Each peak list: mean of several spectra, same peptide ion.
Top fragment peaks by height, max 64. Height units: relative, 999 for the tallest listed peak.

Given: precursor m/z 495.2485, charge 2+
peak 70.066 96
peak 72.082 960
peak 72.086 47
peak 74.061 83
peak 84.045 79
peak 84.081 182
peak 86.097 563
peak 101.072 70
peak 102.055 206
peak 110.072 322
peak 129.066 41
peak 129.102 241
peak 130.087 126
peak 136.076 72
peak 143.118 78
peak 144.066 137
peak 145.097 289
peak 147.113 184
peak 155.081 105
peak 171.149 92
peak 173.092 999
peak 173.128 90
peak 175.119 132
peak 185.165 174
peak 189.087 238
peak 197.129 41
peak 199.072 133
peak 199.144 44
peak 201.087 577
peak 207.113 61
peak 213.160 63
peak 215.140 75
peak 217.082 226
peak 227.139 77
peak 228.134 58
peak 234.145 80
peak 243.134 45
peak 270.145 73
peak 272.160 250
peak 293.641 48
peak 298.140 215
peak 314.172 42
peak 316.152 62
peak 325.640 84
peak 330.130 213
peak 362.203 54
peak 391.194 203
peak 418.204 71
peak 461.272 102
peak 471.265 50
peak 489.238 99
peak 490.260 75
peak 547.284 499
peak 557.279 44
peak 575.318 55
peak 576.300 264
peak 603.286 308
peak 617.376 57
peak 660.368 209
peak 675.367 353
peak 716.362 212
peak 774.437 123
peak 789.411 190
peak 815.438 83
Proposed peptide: AEELGVSER
Confidence in the match: secure
Molecular formula: C40H68N12O17 | Theoretical neutral mass: 988.4825 Da | Share of listed intensity explained: 53% | Bonds covered: 6 of 8 | From protein: Uncharacterized protein YjhP (yjhP, P39367) | Position in protein: 79-87 | Stretches of unproven order: A1-E2, S7-E8
Peaks accounted for:
175.119	y1
391.194	y3
490.260	y4
547.284	y5
660.368	y6
789.411	y7
201.087	b2
330.130	b3
173.092	a2
189.087	int(SE-CO)
199.072	int(SE-H2O)
215.140	int(EL-CO)
217.082	int(SE)
243.134	int(EL)
298.140	int(VSE-H2O)
316.152	int(VSE)
72.082	immonium V
84.045	immonium E-H2O
86.097	immonium L/I
102.055	immonium E

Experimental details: Organism: Escherichia coli. Fragmentation was done with HCD.